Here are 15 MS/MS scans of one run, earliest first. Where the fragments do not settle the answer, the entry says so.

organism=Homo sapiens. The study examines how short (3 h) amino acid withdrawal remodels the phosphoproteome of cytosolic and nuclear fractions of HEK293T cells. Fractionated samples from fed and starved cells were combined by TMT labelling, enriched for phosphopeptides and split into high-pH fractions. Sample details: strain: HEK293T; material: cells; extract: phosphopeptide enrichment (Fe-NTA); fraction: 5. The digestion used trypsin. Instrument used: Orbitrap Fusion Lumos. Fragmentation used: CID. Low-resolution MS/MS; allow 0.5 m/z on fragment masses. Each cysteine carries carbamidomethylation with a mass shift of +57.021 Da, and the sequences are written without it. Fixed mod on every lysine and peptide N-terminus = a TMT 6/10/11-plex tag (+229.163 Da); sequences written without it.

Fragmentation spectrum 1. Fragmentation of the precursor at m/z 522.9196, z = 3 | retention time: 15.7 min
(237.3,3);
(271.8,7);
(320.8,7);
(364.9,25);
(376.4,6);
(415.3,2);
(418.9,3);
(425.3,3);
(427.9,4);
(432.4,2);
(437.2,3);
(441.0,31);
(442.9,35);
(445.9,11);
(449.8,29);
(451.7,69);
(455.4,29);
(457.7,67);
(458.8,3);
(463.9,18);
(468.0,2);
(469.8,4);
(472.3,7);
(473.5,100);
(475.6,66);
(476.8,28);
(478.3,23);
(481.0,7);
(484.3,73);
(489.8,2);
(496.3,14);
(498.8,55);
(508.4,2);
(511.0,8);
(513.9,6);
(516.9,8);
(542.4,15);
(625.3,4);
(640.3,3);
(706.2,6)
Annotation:
376.4,y1 +K
473.5,y2 +P
364.9,b4-98^2
498.8,b6-98^2
463.9,y5^2 or b5^2
542.4,y3-98 or b3-98
Suggested sequence: S(ph)RSWTS(ph)PK
Est. probability: 0.70
Next best: SRS(ph)WTS(ph)PK - 0.25
The fragments leave the site open.
Organism: Homo sapiens

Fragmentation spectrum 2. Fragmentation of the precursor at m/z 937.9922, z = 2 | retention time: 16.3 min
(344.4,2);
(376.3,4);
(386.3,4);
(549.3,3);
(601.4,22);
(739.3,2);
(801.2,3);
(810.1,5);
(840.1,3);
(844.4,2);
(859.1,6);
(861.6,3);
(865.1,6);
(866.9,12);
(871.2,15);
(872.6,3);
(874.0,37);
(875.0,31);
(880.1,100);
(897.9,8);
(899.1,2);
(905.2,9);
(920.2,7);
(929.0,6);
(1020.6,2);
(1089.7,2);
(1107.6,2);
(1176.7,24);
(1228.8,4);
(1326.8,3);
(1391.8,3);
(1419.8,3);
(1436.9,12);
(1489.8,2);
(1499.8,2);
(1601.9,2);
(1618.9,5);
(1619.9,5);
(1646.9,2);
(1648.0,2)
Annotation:
376.3,y1 +K
601.4,y3 +PQ
1326.8,y10
1489.8,y11 +Y
386.3,b1 +R
549.3,b2 +Y
1020.6,b7
1107.6,b8 +S
1499.8,b11 +S(ph)PQ
844.4,y6-98
1228.8,y10-98
1391.8,y11-98
1089.7,b8-18
1176.7,b9-98
929.0,prec-18^2
Suggested sequence: RYPSSISSS(ph)PQK
Est. probability: 0.95
Precursor error: -0.3 ppm; Organism: Homo sapiens; Order not shown by the fragments: P3-S7, P10-Q11

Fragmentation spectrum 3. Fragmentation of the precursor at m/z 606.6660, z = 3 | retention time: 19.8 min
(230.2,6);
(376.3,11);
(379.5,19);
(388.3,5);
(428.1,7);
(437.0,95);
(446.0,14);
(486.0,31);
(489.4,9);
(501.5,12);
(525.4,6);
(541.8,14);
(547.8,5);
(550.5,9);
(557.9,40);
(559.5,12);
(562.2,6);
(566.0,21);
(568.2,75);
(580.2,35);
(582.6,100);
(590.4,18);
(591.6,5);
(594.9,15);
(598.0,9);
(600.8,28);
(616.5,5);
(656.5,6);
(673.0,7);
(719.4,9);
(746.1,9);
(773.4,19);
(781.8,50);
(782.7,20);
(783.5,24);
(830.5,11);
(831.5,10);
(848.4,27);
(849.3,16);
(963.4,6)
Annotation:
376.3,y1 +K
489.4,y2 +L
590.4,y3 +T
719.4,y4 +E
848.4,y5 +E
963.4,y6 +D
428.1,b3^2 +T(ph)KS
486.0,b4^2 +D
550.5,b5^2 +E
830.5,y5-18
379.5,b3-98^2
437.0,b4-98^2
501.5,b5-98^2
566.0,b6-98^2
616.5,b7-98^2
656.5,b7-18^2
673.0,b8-98^2
541.8,b5-17^2 or b5-18^2
600.8,prec-18^3
849.3,y5 isotope
Suggested sequence: T(ph)KSDEETLK
Est. probability: 0.55
Next best: TKS(ph)DEETLK - 0.45
The fragments leave the site open.
Organism: Homo sapiens

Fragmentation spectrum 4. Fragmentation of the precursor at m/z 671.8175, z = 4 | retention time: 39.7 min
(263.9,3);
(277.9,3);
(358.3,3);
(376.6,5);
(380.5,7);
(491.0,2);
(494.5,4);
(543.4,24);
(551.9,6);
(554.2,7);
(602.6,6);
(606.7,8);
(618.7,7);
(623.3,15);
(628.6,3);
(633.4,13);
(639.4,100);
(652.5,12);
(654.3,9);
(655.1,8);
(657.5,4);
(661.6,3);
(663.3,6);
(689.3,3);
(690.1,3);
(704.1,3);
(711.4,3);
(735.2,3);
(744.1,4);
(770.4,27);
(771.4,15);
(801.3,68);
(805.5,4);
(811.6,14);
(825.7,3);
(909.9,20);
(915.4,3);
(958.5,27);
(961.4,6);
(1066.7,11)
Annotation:
654.3,y11^2
704.1,y12^2 +V
909.9,y16^2
639.4,y17^3 +P
358.3,b1 +Q
554.2,b3 +PV
770.4,b5 +SE
689.3,b11^2
623.3,b4-18
771.4,b5 isotope
Suggested sequence: QPVSEPPADQVASDM(ox)PHS(ph)PTLR
Est. probability: 0.80
Next best: QPVSEPPADQVASDM(ox)PHSPT(ph)LR - 0.10; QPVSEPPADQVAS(ph)DM(ox)PHSPTLR - 0.05
The fragments leave the site open.
Organism: Homo sapiens

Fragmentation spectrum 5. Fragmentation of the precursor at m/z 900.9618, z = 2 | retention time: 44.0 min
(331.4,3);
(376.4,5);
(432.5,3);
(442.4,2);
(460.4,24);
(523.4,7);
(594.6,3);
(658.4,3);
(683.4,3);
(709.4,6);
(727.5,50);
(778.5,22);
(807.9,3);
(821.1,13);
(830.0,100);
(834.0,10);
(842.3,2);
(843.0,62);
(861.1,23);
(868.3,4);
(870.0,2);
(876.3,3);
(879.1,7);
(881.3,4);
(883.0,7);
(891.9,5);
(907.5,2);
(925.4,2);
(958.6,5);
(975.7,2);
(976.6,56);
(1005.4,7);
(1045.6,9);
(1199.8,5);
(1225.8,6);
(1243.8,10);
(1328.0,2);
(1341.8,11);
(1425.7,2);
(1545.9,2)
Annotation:
376.4,y1 +K
523.4,y2 +F
594.6,y3 +A
778.5,y5 +PS
976.6,y7 +PT
1341.8,y10 +PTS(ph)
331.4,b1 +T
460.4,b2 +E
658.4,b4 +PT
1425.7,b11
958.6,y7-18
1045.6,y8-98
1243.8,y10-98
442.4,b2-18
727.5,b5-98
925.4,b7-98
1005.4,b7-18
432.5,a2
Suggested sequence: TEPTS(ph)PTPSAFK
Est. probability: 0.98
Precursor error: -1.2 ppm; Organism: Homo sapiens; Order not shown by the fragments: P3-T4, P6-T7, P8-S9

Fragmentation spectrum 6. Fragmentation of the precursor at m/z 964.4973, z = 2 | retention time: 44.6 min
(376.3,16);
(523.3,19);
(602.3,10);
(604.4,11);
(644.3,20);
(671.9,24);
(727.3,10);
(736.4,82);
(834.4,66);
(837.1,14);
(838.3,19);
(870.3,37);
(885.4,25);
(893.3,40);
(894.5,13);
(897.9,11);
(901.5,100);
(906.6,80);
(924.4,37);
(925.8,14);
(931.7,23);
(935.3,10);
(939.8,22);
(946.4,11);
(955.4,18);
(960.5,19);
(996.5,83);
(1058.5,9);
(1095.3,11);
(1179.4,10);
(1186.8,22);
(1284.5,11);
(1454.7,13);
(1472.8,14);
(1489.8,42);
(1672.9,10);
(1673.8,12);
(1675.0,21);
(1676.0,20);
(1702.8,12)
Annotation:
376.3,y1 +K
523.3,y2 +F
834.4,y5 +PTL
1058.5,y7 +GS(ph)
1284.5,y9 +PE
644.3,b3 +EER
870.3,b5 +PE
960.5,y7-98
1186.8,y9-98
671.9,y10-98^2
736.4,y11-98^2
996.5,b7-98
1454.7,b11-98
955.4,prec-18^2
Suggested sequence: EERPEGS(ph)PTLFK
Est. probability: 0.99
Precursor error: -3.0 ppm; Organism: Homo sapiens; Order not shown by the fragments: E1-R3, P4-E5, G6-S7, P8-L10

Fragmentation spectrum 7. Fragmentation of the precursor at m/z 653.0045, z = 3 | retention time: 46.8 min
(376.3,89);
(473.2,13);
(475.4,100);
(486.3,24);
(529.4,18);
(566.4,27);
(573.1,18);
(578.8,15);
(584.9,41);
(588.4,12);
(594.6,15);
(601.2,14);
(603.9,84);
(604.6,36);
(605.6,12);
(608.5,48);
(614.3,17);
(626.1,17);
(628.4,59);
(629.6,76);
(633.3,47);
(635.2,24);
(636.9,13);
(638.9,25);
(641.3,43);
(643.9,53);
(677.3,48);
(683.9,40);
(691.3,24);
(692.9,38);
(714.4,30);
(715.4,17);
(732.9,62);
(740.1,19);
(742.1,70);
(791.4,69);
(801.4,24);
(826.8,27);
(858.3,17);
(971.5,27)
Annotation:
376.3,y1 +K
475.4,y2 +V
691.3,y4 +SE
578.8,y8^2
473.2,b2 +QD
601.2,b3 +Q
714.4,b4 +I
801.4,b5 +S
858.3,b6 +G
971.5,b7 +L
486.3,b7^2
677.3,b10^2 +S(ph)QS
742.1,b11^2 +E
791.4,b12^2 +V
584.9,b9-98^2
628.4,b10-98^2
692.9,b11-98^2
732.9,b11-18^2
715.4,b4 isotope
Suggested sequence: QDQISGLS(ph)QSEVK
Est. probability: 0.95
Precursor error: -2.8 ppm; Organism: Homo sapiens; Order not shown by the fragments: Q1-D2, S8-Q9

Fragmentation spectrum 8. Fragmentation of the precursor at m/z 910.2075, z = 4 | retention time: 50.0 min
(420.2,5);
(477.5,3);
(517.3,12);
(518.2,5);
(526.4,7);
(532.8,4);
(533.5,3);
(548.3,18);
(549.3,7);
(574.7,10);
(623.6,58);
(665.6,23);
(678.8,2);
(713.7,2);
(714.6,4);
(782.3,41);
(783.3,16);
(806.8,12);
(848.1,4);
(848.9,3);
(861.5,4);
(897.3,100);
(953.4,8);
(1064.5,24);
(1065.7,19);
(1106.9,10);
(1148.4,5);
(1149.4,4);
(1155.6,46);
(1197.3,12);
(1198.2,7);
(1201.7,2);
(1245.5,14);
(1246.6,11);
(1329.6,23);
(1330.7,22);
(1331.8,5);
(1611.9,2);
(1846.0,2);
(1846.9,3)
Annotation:
1148.4,y10
574.7,y10^2
1245.5,y11 +P
623.6,y11^2
848.9,y15^2
897.3,y16^2 +P
1106.9,y20^2
782.3,b5
1201.7,b9
1329.6,b10 +Q
665.6,b10^2
1846.0,b15
1197.3,b20^2
953.4,y9-98
517.3,y9-18^2
1611.9,y29-18^2
861.5,b6-18
783.3,b5 isotope
1149.4,y10 isotope
1246.6,y11 isotope
1330.7,b10 isotope
1846.9,b15 isotope
Suggested sequence: APQQQPPPQQPPPPQPPPQQPPPPPSYS(ph)PAR
Est. probability: 0.80
Next best: APQQQPPPQQPPPPQPPPQQPPPPPS(ph)YSPAR - 0.10
The fragments leave the site open.
Organism: Homo sapiens

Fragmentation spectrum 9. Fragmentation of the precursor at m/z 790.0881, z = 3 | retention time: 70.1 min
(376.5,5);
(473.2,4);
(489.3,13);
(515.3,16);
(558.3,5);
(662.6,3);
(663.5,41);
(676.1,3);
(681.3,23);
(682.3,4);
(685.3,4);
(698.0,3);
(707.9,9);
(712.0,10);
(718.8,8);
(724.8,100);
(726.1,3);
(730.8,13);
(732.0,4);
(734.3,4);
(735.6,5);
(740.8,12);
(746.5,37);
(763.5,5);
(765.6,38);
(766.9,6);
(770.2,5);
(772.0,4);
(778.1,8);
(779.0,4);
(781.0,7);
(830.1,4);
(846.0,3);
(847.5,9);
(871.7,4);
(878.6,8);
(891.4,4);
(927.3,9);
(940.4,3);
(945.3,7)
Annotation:
489.3,y2 +IK
663.5,y8^2
927.3,y12^2
515.3,b3 +GVE
940.4,b13^2
698.0,y9-98^2
830.1,y11-98^2
878.6,y12-98^2
681.3,b5-98
891.4,b13-98^2
746.5,y10-98^2 or y9^2
682.3,b5-98 isotope
Suggested sequence: GVEPS(ph)PS(ph)PIKPGDIK
Est. probability: 0.99
Precursor error: -1.5 ppm; Organism: Homo sapiens; Order not shown by the fragments: G1-E3, P4-S7, P8-D13, I14-K15

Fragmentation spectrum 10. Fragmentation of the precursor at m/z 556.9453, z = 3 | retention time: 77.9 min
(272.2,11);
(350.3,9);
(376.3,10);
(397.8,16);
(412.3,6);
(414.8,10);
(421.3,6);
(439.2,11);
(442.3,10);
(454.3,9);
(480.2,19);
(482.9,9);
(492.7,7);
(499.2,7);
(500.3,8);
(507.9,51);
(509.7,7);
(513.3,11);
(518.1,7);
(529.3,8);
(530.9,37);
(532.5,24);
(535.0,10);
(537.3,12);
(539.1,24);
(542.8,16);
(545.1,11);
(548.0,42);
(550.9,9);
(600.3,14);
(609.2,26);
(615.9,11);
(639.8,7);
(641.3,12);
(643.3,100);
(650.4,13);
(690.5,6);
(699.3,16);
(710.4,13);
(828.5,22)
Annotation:
272.2,y2 +PR
439.2,y3 +S(ph)
609.2,y5 +GL
710.4,y6 +T
421.3,y7^2 +M
600.3,b3 +EQL
828.5,b5 +VE
480.2,b6^2 +M
530.9,b7^2 +T
615.9,b9^2 +GL
454.3,y4-98
412.3,y7-18^2
542.8,y10-98^2
650.4,b10-98^2
690.5,b10-18^2
Suggested sequence: EQLVEMTGLS(ph)PR
Est. probability: 0.99
Precursor error: -1.0 ppm; Order not shown by the fragments: E1-L3, V4-E5, G8-L9, P11-R12

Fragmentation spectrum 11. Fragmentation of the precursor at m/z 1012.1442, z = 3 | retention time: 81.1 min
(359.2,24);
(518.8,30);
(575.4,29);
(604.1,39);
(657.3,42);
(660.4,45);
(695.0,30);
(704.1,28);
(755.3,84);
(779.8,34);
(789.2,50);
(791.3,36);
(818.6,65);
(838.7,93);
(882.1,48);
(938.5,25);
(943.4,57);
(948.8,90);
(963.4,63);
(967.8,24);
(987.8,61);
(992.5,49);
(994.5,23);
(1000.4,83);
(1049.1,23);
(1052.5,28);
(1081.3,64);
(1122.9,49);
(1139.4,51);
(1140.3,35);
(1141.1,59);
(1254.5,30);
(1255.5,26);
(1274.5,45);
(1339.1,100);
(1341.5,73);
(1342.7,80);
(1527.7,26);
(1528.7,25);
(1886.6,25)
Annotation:
359.2,y3 +PSR
791.3,y7
1052.5,y9 +NF
1139.4,y10 +S
1254.5,y11 +D
1341.5,y12 +S
1527.7,y14 +SV
943.4,y18^2
755.3,b4
518.8,b7^2 +PAL
575.4,b8^2 +I
604.1,b9^2 +G
660.4,b10^2 +L
948.8,b16^2
1049.1,b18^2 +SN
1122.9,b19^2 +F
1274.5,b22^2 +SSE
1339.1,b23^2 +E
657.3,b4-98
882.1,b15-18^2
704.1,y6 or b11^2
938.5,y8 or b7-98
1000.4,y19^2 or b18-98^2
1140.3,y10 isotope
1255.5,y11 isotope
1528.7,y14 isotope
Suggested sequence: RS(ph)SDPALIGLSTSVSDSNFSSEEPSR
Est. probability: 0.65
Next best: RSS(ph)DPALIGLSTSVSDSNFSSEEPSR - 0.35
The fragments leave the site open.
Organism: Homo sapiens

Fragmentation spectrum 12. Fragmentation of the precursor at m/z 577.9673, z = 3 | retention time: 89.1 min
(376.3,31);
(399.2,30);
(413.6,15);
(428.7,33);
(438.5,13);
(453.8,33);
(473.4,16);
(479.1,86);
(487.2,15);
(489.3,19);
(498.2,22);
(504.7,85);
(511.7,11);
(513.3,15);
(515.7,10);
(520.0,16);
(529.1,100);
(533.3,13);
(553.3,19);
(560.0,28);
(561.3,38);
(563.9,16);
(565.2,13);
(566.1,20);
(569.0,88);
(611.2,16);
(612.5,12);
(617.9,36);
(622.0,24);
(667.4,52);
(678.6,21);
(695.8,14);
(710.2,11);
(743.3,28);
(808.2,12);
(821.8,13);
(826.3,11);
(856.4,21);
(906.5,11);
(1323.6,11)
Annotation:
399.2,y4
498.2,y5 +V
611.2,y6 +L
710.2,y7 +V
906.5,y9 +PV
453.8,y9^2
489.3,y10^2 +A
533.3,y11^2 +S
826.3,b6
511.7,b8^2 +PV
561.3,b9^2 +V
617.9,b10^2 +L
667.4,b11^2 +V
695.8,b12^2 +G
821.8,b14^2 +DH
569.0,b10-98^2
473.4,a3
Suggested sequence: ASLS(ph)SAPVVLVGDHA
Est. probability: 0.45
Next best: AS(ph)LSSAPVVLVGDHA - 0.40; ASLSS(ph)APVVLVGDHA - 0.10
The fragments leave the site open.
Organism: Homo sapiens

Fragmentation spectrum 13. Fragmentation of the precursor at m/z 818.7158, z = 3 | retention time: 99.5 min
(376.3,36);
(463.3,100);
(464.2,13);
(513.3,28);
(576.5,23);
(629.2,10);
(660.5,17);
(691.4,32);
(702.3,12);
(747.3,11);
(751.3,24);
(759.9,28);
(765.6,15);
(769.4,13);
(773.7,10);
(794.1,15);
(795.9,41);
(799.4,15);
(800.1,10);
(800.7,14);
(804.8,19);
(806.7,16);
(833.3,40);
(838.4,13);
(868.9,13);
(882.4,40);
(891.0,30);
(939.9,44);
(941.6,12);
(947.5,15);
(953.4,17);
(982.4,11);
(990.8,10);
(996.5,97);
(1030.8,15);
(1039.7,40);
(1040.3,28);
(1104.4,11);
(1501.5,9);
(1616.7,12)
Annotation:
376.3,y1 +K
463.3,y2 +S
576.5,y3 +I
691.4,y4 +D
838.4,y5 +F
953.4,y6 +D
513.3,b3 +SPV
660.5,b4 +F
747.3,b5 +S
1501.5,b11
751.3,b11^2
1616.7,b12 +D
882.4,b13^2 +F
939.9,b14^2 +D
996.5,b15^2 +I
1039.7,b16^2 +S
702.3,b11-98^2
759.9,b12-98^2
800.1,b12-18^2
833.3,b13-98^2
891.0,b14-98^2
947.5,b15-98^2
990.8,b16-98^2
464.2,y2 isotope
Suggested sequence: SPVFSDEDS(ph)DLDFDISK
Est. probability: 0.75
Next best: SPVFS(ph)DEDSDLDFDISK - 0.25
The fragments leave the site open.
Organism: Homo sapiens

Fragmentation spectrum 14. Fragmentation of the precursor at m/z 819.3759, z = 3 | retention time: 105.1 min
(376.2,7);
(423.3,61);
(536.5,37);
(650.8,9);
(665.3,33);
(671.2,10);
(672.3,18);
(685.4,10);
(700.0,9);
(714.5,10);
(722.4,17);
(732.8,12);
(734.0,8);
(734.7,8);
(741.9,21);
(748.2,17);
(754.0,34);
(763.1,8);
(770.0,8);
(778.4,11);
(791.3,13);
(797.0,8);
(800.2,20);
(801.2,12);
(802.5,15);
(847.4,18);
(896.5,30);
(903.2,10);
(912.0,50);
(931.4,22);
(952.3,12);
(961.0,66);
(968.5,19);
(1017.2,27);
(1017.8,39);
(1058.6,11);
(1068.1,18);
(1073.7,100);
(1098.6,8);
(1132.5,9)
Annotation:
423.3,y3 +TFR
536.5,y4 +I
665.3,y5 +E
778.4,y6 +L
1058.6,y8 +S(ph)L
931.4,b7
700.0,b11^2
896.5,b14^2 +S(ph)LL
961.0,b15^2 +E
1017.8,b16^2 +I
1068.1,b17^2 +T
714.5,y12-98^2
650.8,b11-98^2
847.4,b14-98^2
912.0,b15-98^2
968.5,b16-98^2
1132.5,b18-18^2
734.7,y11^2 or b12-98^2
Suggested sequence: LSGQNAMGS(ph)QDS(ph)LLEITFR
Est. probability: 0.90
Precursor error: +0.0 ppm; Organism: Homo sapiens; Order not shown by the fragments: L1-M7, G8-D11, S12-L13, F18-R19

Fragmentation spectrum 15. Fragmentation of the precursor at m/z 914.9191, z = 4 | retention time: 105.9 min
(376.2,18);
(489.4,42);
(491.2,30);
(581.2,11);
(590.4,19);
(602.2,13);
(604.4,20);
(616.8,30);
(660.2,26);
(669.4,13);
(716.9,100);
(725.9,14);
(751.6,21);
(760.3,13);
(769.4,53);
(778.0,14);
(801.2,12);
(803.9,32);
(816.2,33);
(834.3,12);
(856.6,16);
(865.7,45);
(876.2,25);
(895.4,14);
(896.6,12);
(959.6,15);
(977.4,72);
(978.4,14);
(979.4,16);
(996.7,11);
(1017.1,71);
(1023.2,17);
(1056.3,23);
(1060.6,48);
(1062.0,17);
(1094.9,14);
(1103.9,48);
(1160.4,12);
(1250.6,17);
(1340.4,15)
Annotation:
376.2,y1 +K
491.2,y2 +D
604.4,y3 +L
977.4,y6 +PEF
489.4,y6^2
1060.6,y16^2
1103.9,y17^2 +S
1160.4,y18^2 +I
979.4,b7
1250.6,b10 +VTA
669.4,b11^2 +S
725.9,b12^2 +I
769.4,b13^2 +S
959.6,y6-18
1094.9,y17-18^2
803.9,b14-98^2
1340.4,b23^2 or b24-98^2
978.4,y6 isotope
Suggested sequence: DSMTVSEVTASISS(ph)PSEEDASEMPEFLDK
Est. probability: 0.35
Next best: DSMTVSEVTASISSPSEEDAS(ph)EMPEFLDK - 0.25; DSMTVSEVTASISSPS(ph)EEDASEMPEFLDK - 0.15; something unlisted - 0.25
The fragments leave the site open.